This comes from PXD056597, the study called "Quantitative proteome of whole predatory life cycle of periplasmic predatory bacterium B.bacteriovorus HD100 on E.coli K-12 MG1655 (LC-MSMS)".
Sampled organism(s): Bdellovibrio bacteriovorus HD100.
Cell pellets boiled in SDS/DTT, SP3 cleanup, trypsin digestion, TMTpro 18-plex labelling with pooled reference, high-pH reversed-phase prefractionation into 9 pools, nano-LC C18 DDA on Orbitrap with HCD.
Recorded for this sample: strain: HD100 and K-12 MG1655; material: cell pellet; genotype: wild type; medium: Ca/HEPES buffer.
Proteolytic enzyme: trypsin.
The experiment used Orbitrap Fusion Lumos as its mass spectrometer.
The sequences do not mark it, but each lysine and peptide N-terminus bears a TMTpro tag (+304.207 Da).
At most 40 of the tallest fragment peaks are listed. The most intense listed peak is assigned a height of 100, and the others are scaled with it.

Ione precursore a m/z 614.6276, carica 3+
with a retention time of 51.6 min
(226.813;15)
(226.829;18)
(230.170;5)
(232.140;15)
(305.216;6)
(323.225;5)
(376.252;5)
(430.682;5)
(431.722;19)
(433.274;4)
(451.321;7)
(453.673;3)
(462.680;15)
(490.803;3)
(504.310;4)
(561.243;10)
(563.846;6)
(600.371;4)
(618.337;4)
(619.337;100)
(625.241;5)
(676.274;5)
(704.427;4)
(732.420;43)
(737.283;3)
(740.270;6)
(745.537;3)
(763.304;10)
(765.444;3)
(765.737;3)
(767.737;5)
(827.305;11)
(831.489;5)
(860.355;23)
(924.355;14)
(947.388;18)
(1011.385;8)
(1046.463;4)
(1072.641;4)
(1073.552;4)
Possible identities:
1) AGADIVSPSDMM(+15.99)DGR (confidence 0.60)
2) AGADIVSPSDM(+15.99)MDGR (confidence 0.35)
Taxon: Bdellovibrio bacteriovorus
Precursor neutral mass: 1840.861 Da
Ion assignments under the best match:
- y2, 232.140
- y5, 625.241
- y6, 740.270
- y7, 827.305
- y8, 924.355
- y8^2+, 462.680
- y9, 1011.385
- b1, 376.252
- b2, 433.274
- b3, 504.310
- b4, 619.337
- b5, 732.420
- b6, 831.489
- y5-CH4SO, 561.243
- y6-CH4SO, 676.274
- y7-CH4SO, 763.304
- y8-CH4SO, 860.355
- y8-CH4SO^2+, 430.682
- y8-H2O^2+, 453.673
- y9-CH4SO, 947.388
- y10-CH4SO, 1046.463
- a5, 704.427
- tag ion, 305.216